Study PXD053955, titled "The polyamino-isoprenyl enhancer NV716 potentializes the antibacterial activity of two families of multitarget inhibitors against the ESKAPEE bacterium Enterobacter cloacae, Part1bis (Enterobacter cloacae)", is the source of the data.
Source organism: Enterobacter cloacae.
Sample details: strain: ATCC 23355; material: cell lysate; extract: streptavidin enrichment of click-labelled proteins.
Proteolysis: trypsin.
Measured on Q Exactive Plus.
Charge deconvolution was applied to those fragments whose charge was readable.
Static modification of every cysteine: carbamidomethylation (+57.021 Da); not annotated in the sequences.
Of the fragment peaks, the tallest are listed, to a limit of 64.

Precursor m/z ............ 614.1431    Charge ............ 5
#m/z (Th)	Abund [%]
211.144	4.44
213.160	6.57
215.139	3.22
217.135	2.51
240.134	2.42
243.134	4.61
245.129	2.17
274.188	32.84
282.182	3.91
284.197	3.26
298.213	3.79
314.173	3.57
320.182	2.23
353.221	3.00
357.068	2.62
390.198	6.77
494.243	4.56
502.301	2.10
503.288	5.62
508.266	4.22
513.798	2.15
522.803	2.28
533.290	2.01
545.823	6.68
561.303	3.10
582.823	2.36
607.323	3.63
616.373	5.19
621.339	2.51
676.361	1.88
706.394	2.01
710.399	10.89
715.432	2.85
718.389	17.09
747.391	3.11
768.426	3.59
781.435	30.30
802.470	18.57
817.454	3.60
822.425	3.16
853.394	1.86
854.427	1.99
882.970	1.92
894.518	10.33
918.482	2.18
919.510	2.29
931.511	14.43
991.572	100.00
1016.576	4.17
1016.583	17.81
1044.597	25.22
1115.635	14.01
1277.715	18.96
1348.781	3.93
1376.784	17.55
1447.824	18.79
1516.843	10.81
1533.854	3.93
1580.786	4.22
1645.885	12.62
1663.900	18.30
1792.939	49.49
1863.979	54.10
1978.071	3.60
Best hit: VLALAALHHHVDVASEEALVPLAAHLDVR, probability 99%
Modifications: none | Formula: C138H224N40O39 | Precursor error: +0.5 ppm | Cleavages seen: 16 of 28 | From protein: Cytidylate kinase (cmk, A0A330GGU2) | Taxon: Enterobacter cloacae | Observed mass: 3065.679 Da | Residues the ladder does not order: V1-L2, L4-D12, S15-E16, L26-D27, V28-R29
Ions assigned: 211.144 int. PL; 213.160 b2+; 274.188 y2+; 282.182 int. PLA; 284.197 b3+; 298.213 int. LAL; 314.173 int. VDV; 320.182 y5++; 353.221 int. PLAA; 502.301 y4+; 545.823 y10++; 710.399 y6+; 781.435 y7+; 894.518 y8+; 991.572 y9+; 1277.715 b12+; 1348.781 a13+; 1376.784 b13+; 1447.824 b14+; 1516.843 b15-H2O+; 1533.854 precursor++; 1645.885 b16-H2O+; 1663.900 b16+; 1792.939 b17+; 1863.979 b18+